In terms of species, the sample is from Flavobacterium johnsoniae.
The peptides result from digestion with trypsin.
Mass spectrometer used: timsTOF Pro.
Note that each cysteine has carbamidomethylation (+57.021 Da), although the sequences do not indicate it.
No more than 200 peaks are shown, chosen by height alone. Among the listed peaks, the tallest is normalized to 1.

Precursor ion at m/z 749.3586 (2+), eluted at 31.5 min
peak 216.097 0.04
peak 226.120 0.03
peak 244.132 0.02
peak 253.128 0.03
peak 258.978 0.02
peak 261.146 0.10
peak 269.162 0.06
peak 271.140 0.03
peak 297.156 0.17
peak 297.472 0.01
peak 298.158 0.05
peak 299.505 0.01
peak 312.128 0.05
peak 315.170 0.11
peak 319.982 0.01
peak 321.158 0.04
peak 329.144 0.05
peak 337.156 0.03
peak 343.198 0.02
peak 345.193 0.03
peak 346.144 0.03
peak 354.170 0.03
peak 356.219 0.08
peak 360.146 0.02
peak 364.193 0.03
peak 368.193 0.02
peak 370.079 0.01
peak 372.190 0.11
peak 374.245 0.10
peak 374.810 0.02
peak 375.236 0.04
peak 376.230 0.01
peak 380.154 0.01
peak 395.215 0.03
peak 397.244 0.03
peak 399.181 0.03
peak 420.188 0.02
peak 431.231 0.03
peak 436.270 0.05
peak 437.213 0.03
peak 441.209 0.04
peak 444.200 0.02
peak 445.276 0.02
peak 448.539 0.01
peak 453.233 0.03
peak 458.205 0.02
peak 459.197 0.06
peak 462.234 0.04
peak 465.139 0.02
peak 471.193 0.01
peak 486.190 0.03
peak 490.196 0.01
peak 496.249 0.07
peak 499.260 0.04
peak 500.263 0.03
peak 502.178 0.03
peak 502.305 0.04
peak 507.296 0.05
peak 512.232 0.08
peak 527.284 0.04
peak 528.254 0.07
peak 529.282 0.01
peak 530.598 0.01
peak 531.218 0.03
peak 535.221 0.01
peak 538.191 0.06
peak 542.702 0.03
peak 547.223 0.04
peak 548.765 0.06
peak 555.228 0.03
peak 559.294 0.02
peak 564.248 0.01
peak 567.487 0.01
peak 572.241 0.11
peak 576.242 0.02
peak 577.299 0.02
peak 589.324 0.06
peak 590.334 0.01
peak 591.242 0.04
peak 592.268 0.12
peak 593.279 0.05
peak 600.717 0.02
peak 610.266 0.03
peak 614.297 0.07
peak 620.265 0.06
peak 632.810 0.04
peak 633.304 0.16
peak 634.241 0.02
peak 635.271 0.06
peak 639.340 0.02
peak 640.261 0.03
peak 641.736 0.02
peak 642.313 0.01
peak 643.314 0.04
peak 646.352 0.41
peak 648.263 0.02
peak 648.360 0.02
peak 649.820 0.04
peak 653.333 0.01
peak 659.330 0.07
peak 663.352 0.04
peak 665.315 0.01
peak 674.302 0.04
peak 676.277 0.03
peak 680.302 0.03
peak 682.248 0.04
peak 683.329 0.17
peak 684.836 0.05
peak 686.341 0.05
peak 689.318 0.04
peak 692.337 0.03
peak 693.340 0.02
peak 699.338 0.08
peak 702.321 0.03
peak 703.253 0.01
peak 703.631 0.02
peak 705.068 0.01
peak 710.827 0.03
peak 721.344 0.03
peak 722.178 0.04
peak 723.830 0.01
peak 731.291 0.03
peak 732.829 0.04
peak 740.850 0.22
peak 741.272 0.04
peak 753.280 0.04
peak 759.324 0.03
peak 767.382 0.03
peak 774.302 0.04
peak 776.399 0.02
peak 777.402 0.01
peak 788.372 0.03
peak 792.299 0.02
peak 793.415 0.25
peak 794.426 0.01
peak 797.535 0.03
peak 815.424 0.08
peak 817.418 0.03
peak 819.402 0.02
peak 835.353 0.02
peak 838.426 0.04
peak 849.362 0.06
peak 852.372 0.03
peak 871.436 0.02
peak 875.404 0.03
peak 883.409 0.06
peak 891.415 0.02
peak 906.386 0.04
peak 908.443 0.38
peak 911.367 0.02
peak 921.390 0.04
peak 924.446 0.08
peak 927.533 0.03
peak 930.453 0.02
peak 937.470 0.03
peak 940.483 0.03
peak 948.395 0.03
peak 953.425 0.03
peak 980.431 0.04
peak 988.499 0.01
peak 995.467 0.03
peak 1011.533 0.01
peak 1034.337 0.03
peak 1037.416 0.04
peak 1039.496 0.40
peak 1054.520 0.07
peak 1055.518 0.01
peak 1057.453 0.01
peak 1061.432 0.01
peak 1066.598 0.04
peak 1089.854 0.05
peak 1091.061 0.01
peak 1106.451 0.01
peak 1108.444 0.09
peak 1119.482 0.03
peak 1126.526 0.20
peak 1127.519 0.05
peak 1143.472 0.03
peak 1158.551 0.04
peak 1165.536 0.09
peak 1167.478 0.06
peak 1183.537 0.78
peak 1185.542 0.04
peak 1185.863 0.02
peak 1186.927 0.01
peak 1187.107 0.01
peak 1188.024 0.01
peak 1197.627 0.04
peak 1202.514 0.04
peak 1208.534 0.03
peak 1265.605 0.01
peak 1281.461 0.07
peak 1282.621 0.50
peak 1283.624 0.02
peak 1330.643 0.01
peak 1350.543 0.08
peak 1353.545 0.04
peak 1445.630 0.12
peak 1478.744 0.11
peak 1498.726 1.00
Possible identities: {"NTVGSMDFGGSALNK": 0.99}
Monoisotopic mass: 1496.6929 Da | Share of listed intensity explained: 42% | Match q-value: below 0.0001 | Protein: Glycosyl-hydrolase 97 C-terminal, oligomerisation (SAMN05444388_11730, A0A1M5VFI7) | Organism: Flavobacterium johnsoniae | Measured neutral mass: 1496.703 Da | Stretches of unproven order: G10-S11, L13-K15
Matched peaks: {"374.245": "y3", "445.276": "y4", "589.324": "y6", "646.352": "y7", "793.415": "y8", "908.443": "y9", "1039.496": "y10", "1126.526": "y11", "1183.537": "y12", "592.268": "y12++", "1282.621": "y13", "692.337": "y14++", "216.097": "b2", "315.170": "b3", "372.190": "b4", "852.372": "b8", "244.132": "y2-NH3", "776.399": "y8-NH3", "891.415": "y9-NH3", "1165.536": "y12-H2O", "1265.605": "y13-NH3", "632.810": "y13-H2O++", "633.304": "y13-NH3++", "683.329": "y14-H2O++", "297.156": "b3-H2O", "441.209": "b5-H2O", "572.241": "b6-H2O", "948.395": "b10-H2O", "1106.451": "b12-H2O", "740.850": "p-NH3++", "298.158": "b3-H2O M+1", "777.402": "y8-NH3 M+1", "1283.624": "y13 M+1"}